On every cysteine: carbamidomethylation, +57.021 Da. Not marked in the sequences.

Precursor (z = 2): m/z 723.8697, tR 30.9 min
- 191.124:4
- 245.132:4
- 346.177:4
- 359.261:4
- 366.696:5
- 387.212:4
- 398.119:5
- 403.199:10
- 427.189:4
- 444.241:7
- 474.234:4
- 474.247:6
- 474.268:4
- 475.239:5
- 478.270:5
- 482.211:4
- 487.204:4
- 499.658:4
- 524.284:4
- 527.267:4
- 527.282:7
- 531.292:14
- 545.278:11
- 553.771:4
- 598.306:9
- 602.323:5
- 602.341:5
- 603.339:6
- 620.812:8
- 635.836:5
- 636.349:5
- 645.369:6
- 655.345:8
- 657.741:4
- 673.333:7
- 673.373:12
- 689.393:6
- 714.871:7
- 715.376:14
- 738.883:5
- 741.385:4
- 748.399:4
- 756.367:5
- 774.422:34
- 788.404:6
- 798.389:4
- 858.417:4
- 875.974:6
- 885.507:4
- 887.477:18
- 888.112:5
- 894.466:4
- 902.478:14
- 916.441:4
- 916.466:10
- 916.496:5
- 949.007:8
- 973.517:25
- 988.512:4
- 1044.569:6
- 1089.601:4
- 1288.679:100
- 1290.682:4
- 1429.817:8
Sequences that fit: {"GTPFAAQTAAGN(deam)AIR": 0.90}
Mods: deamidation on N12 | Elemental formula: C62H99N19O21 | Monoisotopic mass: 1445.7263 Da | Mass error: -1.0 ppm | Share of listed intensity explained: 53% | Backbone bonds with an ion: 9 of 14 | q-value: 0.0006 | Measured neutral mass: 1445.725 Da | Order taken from the database: G1-T2, P3-F4, N12-R15
Fragment annotation:
474.268 → y4
531.292 → y5
602.323 → y6
673.373 → y7
774.422 → y8
902.478 → y9
973.517 → y10
1044.569 → y11
1288.679 → y13
403.199 → b4
474.234 → b5
545.278 → b6
673.333 → b7
916.441 → b10
635.836 → y13-H2O++
527.267 → b6-H2O
756.367 → b8-H2O
714.871 → precursor-H2O++
245.132 → int. PF
346.177 → int. TPF

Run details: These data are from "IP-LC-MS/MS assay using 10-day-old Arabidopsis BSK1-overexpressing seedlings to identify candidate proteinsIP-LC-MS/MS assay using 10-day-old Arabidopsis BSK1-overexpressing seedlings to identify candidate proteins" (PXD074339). This one is from Arabidopsis thaliana. Proteins were subjected to digestion with trypsin. Instrument: timsTOF Pro (fragmentation by CID).